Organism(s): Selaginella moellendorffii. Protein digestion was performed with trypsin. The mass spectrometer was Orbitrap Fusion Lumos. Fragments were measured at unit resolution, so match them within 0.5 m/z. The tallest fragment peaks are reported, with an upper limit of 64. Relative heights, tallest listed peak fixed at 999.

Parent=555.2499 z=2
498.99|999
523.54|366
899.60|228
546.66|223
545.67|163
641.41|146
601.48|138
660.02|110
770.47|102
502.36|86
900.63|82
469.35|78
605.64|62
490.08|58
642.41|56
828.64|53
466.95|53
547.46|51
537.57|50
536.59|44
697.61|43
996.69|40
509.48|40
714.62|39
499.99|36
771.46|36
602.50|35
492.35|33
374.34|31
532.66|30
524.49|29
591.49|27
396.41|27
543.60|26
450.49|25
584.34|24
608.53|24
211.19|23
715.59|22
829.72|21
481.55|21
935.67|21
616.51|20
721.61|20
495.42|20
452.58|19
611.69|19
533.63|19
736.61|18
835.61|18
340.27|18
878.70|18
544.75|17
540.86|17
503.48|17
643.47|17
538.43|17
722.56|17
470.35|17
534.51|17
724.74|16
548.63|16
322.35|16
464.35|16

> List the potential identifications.
LPEEGDFM[+15.9949]R, very high

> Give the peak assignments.
y4 584.34; y6 770.47; y7 899.60; y7++ 450.49; y8++ 498.99; b2 211.19; y5 or b6 641.41; prec-H2O++ 546.66; y6 isotope 771.46; y7 isotope 900.63